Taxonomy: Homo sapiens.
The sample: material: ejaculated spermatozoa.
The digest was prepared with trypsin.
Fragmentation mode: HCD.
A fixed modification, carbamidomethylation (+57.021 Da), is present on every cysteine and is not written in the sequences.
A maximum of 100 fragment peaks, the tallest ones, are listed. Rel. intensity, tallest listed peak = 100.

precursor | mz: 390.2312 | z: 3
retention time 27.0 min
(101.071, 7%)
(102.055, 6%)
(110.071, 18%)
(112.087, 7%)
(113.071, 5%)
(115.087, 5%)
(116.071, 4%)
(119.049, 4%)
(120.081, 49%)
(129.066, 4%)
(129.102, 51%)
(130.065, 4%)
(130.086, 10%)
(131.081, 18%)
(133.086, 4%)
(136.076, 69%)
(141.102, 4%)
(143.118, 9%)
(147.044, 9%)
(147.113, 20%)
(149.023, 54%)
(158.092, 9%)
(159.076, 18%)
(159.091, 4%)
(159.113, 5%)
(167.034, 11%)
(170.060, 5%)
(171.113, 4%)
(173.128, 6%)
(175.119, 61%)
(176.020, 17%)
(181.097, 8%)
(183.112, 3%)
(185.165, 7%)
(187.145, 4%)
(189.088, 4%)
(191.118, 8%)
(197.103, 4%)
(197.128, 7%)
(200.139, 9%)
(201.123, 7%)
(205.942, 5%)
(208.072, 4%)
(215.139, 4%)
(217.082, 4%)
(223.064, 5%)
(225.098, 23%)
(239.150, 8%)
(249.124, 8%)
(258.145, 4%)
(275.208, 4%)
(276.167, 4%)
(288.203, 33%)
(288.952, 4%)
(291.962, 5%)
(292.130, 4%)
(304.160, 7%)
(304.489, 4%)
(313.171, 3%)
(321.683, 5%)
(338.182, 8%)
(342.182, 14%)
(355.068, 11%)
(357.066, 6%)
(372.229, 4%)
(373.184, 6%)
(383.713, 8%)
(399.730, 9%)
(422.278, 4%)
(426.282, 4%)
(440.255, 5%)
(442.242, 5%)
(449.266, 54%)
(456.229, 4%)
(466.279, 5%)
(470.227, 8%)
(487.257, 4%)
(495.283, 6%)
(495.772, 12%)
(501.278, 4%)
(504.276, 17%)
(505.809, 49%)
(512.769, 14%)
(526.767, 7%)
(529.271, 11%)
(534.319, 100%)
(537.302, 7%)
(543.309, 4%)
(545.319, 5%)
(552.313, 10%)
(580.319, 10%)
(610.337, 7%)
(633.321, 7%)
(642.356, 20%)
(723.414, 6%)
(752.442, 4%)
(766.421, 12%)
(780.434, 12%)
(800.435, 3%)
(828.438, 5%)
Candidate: TGLVRPQELR
Certainty: very high
PTMs: none; Monoisotopic mass: 1167.6724 Da; Precursor error: -0.5 ppm; Explained intensity: 34%; Bond coverage: 8 of 9; Measured neutral mass: 1167.672 Da; Residues whose order the peaks leave open: P6-Q7
Labelled peaks: y1 175.119; y2 288.203; y5 642.356; y5²⁺ 321.683; y6²⁺ 399.730; y7²⁺ 449.266; y8²⁺ 505.809; y9²⁺ 534.319; b2 159.076; b7 752.442; y1-NH3 158.092; y5-NH3²⁺ 313.171; a2 131.081; internal-GLVR 426.282; Q immonium 101.071; E immonium 102.055; R-NH3 immonium 112.087